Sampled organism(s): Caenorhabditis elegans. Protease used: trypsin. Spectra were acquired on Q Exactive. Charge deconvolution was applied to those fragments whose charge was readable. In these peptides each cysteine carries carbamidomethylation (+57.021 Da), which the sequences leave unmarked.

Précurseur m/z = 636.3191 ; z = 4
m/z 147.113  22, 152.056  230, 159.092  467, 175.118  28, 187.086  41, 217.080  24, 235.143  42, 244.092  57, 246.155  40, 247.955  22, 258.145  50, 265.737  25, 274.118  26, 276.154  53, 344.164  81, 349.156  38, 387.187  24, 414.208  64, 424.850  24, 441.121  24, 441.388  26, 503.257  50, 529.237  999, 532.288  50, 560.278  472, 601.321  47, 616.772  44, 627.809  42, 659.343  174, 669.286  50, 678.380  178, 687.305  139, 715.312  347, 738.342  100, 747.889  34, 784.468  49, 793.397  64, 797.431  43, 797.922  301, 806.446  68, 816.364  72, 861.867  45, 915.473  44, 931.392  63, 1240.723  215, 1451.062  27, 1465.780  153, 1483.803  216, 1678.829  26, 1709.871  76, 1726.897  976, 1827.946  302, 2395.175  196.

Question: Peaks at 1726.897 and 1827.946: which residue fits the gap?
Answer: With a residue mass of 101.048, threonine (T) matches the gap of 101.049.

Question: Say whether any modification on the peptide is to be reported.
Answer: No reportable modification.

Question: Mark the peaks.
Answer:
- 147.113: y1
- 276.154: y2
- 601.321: y5
- 1240.723: y10
- 678.380: y11^2
- 1483.803: y12
- 806.446: y13^2
- 1726.897: y14
- 1827.946: y15
- 414.208: b4
- 529.237: b5
- 715.312: b6
- 816.364: b7
- 931.392: b8
- 258.145: y2-H2O
- 387.187: y3-H2O
- 797.431: y13-H2O^2
- 797.922: y13-NH3^2
- 1709.871: y14-NH3
- 349.156: b6-H2O^2
- 217.080: int(TD)
- 244.092: int(DQ)
- 159.092: imm. W

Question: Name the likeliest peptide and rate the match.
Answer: {"REGADWTDQQDLELRKPVEEK": "99%"}

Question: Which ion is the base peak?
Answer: The m/z 529.237 peak is b5, meaning the first 5 residues (REGAD), charge 1+.

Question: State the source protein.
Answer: Probable methylcrotonoyl-CoA carboxylase beta chain, mitochondrial (mccc-2, P34385), residues 537 to 557.

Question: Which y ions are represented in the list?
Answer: y1, y2, y5, y10, y11, y12, y13, y14 and y15.